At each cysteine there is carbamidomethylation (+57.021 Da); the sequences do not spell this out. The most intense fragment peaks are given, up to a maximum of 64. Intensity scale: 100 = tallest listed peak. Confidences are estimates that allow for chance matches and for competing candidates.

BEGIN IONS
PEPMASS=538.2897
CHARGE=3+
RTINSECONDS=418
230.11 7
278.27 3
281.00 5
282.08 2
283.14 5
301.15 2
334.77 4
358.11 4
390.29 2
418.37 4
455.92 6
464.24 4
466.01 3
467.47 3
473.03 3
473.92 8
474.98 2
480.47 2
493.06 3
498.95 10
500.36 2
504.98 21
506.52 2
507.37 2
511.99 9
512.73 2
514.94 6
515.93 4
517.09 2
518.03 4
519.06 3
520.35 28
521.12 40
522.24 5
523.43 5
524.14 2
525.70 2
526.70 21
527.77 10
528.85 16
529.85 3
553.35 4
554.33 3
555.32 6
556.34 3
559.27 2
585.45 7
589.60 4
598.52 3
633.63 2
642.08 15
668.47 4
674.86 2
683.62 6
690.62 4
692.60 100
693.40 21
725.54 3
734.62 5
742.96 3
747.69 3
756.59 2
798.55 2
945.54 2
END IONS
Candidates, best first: {"TQTLDKEELHALSK": "99%"}
Matched intensity: 47%
Cleavages seen: 8 of 13
Source protein: Polyamine deacetylase HDAC10 (Hdac10, Q6P3E7)
Protein positions: 75-88
Taxon: Mus musculus
Observed mass: 1611.847 Da
Order not fixed by the main ion series: K6-E8, A11-K14
Assignments: y4 418.37, y5 555.32, y6 668.47, y10²⁺ 585.45, y11²⁺ 642.08, y12²⁺ 692.60, y13²⁺ 756.59, y13³⁺ 504.98, b2 230.11, b5 559.27, b8 945.54, y13-H2O³⁺ or y13-NH3³⁺ 498.95, b9-H2O²⁺ or b9-NH3²⁺ 521.12, y5 isotope 556.34

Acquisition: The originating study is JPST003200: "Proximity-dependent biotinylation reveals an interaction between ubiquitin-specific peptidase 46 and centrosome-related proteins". Sample source (organism): Mus musculus. Experimental condition: strain: Neuro2a; material: cells; treatment: biotin; extract: streptavidin pull-down, SDS-PAGE gel slice, in-gel trypsin digest; method: nanoLC C18, LTQ-Orbitrap Velos Pro, data-dependent CID. Protein digestion was performed with trypsin. The fragment scans are low resolution (about ±0.5 m/z).